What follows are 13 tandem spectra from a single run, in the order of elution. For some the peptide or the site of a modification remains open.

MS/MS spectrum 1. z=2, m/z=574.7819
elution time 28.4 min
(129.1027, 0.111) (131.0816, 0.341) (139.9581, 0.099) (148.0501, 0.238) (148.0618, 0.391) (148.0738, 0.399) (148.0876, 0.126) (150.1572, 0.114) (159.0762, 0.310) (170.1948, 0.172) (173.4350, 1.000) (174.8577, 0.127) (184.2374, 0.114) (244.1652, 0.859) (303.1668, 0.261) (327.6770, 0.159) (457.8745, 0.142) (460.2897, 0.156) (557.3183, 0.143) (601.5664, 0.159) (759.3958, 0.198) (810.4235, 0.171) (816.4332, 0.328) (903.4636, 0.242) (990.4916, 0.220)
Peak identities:
* 244.1652 = y2 +PK
* 759.3958 = y7
* 816.4332 = y8 +G
* 903.4636 = y9 +S
* 990.4916 = y10 +S
* 159.0762 = b2 +SA
* 129.1027 = y1-18
* 327.6770 = y6-18(2+)
* 131.0816 = a2
Suggested sequence: SASSGSNSNIPK (90%)

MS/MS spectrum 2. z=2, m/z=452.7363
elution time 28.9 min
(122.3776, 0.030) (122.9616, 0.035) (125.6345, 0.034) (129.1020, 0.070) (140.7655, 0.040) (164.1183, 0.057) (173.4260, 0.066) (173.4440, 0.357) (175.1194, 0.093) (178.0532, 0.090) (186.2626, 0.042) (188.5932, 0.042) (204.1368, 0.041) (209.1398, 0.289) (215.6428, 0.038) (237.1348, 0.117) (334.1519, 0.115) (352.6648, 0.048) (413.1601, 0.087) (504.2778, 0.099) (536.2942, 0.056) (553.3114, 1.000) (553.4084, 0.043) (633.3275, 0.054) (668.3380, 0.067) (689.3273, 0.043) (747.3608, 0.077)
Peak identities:
* 175.1194 = y1 +R
* 553.3114 = y5
* 668.3380 = y6 +D
* 237.1348 = b2 +HV
* 334.1519 = b3-18
* 209.1398 = a2
Suggested sequence: HVDPPSPR (90%)

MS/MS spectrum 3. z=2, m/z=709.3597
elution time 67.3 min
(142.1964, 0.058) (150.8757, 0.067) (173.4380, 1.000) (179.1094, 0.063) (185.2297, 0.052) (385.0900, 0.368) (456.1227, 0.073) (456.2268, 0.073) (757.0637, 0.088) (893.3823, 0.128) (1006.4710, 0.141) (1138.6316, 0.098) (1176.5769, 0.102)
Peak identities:
* 893.3823 = y7
* 1006.4710 = y8 +L
* 1176.5769 = y10 +AV
Suggested sequence: IQAVLEDQSQMR (90%)

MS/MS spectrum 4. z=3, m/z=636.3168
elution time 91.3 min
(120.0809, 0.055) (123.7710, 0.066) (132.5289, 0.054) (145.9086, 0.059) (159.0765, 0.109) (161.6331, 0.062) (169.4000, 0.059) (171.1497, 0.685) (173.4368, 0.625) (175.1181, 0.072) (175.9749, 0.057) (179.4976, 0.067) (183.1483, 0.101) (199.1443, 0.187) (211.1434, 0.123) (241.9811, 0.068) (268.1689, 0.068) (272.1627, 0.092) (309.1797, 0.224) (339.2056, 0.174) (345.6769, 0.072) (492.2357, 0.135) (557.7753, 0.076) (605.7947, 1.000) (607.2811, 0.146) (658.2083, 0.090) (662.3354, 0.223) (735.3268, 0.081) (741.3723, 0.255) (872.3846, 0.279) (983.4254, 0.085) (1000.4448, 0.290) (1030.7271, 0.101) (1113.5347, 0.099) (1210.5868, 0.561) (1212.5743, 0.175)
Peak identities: no assignments
Suggested sequence: unidentified

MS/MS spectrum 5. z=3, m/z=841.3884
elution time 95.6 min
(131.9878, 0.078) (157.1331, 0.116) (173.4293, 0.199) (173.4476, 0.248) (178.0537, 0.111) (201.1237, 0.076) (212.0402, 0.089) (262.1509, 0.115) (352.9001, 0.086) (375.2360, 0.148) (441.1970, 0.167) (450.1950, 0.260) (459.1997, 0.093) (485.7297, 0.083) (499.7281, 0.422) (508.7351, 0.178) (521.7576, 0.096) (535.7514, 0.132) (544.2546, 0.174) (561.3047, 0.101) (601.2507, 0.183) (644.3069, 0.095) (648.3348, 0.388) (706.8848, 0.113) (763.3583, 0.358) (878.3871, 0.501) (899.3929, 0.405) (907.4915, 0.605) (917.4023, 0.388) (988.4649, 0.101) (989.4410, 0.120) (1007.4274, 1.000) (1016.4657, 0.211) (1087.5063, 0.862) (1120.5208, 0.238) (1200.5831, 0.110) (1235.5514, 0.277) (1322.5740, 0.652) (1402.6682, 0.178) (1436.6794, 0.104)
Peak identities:
* 262.1509 = y2 +SR
* 375.2360 = y3 +L
* 561.3047 = y5 +GE
* 648.3348 = y6 +S
* 763.3583 = y7 +D
* 878.3871 = y8 +D
* 1007.4274 = y9 +E
* 1120.5208 = y10 +I
* 1235.5514 = y11 +D
* 1322.5740 = y12 +S
* 601.2507 = b5
* 917.4023 = b9
* 459.1997 = b9(2+)
* 1016.4657 = b10 +V
* 508.7351 = b10(2+)
* 1087.5063 = b11 +A
* 544.2546 = b11(2+)
* 1200.5831 = b12 +I
* 644.3069 = b13(2+) +S
* 1402.6682 = b14 +D
* 899.3929 = b9-18
* 450.1950 = b9-18(2+)
* 499.7281 = b10-18(2+)
* 535.7514 = b11-17(2+)
* 988.4649 = a10
* 201.1237 = internal-TV
Suggested sequence: ERAEDGTGTVAISDIEDDSGELSR (99%)

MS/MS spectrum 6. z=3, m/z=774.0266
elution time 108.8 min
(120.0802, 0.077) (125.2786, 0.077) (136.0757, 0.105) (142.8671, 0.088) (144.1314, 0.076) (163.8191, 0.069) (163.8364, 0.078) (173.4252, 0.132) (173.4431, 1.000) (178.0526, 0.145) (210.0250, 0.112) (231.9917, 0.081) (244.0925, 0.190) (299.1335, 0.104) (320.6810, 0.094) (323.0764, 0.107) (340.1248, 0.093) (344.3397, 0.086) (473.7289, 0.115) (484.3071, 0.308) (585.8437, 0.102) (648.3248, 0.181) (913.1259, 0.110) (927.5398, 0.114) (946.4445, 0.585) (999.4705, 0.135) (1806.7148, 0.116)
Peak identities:
* 648.3248 = y5
* 946.4445 = y8 +PSN
* 473.7289 = y8(2+)
* 244.0925 = b2 +NE
* 299.1335 = internal-PSN
Suggested sequence: NETPSGDSQTLMIPSNPC[+57.0215]LMK (60%) or something unlisted (40%)

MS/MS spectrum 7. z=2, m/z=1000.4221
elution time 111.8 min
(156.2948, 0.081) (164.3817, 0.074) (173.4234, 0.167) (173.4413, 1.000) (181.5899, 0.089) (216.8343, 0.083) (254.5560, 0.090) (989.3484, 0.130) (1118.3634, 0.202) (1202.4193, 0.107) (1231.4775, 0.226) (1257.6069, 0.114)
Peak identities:
* 989.3484 = y7
* 1118.3634 = y8 +E
* 1231.4775 = y9 +L
Suggested sequence: DGPLGETVLEC[+57.0215]YNC[+57.0215]GC[+57.0215]R (60%) or something unlisted (40%)

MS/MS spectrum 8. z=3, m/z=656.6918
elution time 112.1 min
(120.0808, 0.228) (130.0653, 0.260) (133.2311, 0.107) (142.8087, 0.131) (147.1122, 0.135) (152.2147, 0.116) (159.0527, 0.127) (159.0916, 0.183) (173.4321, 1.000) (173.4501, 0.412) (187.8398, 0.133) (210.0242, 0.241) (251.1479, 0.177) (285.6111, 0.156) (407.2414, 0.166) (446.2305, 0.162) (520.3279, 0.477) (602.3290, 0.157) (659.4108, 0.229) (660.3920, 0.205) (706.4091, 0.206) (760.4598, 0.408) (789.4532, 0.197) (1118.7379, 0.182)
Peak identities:
* 147.1122 = y1 +K
* 659.4108 = y6
* 760.4598 = y7 +T
* 251.1479 = b2 +HL
* 407.2414 = b4 +VG
* 520.3279 = b5 +L
* 706.4091 = b6 +W
* 789.4532 = b7-18
* 159.0916 = imm W
Suggested sequence: HLVGLWTADNTTATNLLK (90%)

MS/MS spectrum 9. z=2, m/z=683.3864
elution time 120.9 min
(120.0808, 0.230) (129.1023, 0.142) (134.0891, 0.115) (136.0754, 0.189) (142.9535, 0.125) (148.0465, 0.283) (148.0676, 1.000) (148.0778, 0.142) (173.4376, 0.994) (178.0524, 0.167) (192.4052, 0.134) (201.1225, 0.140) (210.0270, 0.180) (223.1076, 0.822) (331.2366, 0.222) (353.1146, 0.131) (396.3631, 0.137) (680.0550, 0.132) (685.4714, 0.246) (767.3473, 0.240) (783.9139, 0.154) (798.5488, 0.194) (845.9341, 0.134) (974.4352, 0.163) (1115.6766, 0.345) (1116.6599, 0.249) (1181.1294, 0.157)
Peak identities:
* 331.2366 = y3 +LAK
* 685.4714 = y6 +QLL
* 798.5488 = y7 +L
* 1115.6766 = y10 +TES
* 129.1023 = y1-18
* 201.1225 = y2-17
* 223.1076 = a2
* 136.0754 = imm Y
Suggested sequence: SYTESLQLLLAK (90%)

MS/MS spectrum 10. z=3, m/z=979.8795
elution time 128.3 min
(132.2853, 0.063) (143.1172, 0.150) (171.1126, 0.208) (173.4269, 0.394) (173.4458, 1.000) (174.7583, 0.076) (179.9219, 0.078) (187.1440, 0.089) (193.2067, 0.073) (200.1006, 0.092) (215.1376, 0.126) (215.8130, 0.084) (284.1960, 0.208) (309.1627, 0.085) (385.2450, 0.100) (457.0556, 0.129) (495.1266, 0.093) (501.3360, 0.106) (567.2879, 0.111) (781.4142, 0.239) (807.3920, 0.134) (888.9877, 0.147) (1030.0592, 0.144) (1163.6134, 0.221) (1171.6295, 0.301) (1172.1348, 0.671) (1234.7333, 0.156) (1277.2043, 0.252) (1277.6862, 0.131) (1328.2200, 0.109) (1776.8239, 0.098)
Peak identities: no assignments
Suggested sequence: not identified

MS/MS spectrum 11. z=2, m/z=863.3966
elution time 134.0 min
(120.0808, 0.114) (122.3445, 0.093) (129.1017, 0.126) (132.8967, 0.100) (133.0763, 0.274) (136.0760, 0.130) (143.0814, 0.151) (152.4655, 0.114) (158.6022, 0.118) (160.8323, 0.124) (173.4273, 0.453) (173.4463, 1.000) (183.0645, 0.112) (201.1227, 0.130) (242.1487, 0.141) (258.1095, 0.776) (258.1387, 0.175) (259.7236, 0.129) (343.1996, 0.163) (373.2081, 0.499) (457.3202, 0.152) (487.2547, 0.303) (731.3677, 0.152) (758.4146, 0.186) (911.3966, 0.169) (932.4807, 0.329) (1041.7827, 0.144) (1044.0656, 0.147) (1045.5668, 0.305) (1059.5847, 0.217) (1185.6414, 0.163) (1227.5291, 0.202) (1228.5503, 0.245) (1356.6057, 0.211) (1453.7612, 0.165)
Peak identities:
* 373.2081 = y3 +PEK
* 487.2547 = y4 +N
* 731.3677 = y6 +ML
* 1227.5291 = y10
* 143.0814 = b2 +AA
* 258.1095 = b3 +D
* 129.1017 = y1-18
* 136.0760 = imm Y
Suggested sequence: AADLQSYMDMLNPEK (90%)

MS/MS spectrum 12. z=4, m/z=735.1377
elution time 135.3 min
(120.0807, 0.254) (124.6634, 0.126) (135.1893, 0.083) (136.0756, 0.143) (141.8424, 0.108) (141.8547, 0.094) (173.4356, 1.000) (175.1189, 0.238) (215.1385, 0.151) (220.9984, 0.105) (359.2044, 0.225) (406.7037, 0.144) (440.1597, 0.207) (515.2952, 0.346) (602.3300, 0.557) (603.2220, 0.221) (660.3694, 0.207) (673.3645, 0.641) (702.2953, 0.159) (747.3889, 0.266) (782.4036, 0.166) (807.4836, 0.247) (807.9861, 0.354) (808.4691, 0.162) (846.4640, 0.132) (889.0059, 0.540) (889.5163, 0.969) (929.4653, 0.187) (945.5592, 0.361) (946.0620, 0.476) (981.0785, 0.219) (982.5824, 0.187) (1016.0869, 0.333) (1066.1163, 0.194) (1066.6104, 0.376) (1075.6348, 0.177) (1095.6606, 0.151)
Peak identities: no assignments
Suggested sequence: no reliable match

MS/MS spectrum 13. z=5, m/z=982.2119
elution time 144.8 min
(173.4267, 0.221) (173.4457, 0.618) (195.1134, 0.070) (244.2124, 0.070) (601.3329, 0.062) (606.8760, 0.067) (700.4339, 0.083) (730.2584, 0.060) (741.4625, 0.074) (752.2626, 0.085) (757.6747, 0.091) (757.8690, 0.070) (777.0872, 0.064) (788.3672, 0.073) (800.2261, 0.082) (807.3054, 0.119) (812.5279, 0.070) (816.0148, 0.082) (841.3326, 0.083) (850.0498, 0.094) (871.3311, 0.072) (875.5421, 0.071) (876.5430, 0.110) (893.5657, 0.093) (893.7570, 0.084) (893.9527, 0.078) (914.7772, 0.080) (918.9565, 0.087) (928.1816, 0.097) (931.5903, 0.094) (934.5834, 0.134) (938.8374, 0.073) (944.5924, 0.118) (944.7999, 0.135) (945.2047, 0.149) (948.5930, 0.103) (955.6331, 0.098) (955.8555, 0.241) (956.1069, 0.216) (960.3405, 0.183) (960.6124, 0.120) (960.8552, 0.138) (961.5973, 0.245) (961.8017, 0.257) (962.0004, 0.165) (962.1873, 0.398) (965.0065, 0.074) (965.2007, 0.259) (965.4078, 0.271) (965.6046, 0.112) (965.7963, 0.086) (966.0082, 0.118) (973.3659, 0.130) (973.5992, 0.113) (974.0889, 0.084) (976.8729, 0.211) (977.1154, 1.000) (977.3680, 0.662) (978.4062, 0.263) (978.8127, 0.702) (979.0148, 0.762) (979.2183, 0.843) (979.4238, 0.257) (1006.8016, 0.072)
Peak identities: no assignments
Suggested sequence: unassigned

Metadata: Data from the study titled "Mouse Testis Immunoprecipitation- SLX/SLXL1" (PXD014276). The sample was prepared from Mus musculus. Sample details: material: testis lysate; treatment: SLX/SLXL1 antibody immunoprecipitation. For digestion, trypsin was used. The method of fragmentation was HCD.